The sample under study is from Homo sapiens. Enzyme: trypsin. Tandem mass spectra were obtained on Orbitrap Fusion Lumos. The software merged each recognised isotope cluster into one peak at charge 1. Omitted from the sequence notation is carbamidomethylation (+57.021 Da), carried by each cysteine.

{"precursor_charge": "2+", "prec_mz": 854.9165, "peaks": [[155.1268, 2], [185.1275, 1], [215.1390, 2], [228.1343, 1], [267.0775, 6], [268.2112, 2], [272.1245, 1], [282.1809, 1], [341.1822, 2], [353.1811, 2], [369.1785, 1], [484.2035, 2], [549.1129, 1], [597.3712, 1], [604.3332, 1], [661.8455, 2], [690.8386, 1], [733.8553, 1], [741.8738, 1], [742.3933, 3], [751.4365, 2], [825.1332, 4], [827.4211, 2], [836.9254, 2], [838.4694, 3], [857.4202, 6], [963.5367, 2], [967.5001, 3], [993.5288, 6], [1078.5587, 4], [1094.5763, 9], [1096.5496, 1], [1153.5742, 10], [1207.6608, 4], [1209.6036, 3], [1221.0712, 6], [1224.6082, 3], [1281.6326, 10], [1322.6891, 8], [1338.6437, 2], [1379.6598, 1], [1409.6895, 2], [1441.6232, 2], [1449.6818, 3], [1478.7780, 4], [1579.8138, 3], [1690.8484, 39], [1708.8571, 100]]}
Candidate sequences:
* ELQEMDK(+8)DDESLIK(+8), probability 90%
Elemental formula: C58[13C]12H117N13[15N]4O29S
Matched intensity: 10%
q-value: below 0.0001
Protein: Rho GDP-dissociation inhibitor 2 (ARHGDIB, P52566)
Protein positions: 34-47
Taxon: Homo sapiens
Measured neutral mass: 1707.818 Da
Marked peaks:
mz,ion
155.1268,y1
268.2112,y2
597.3712,y5
827.4211,y7
963.5367,y8
1078.5587,y9
1209.6036,y10
1338.6437,y11
733.8553,y12++
1441.6232,b12
1449.6818,y12-NH3
353.1811,b3-H2O
215.1390,a2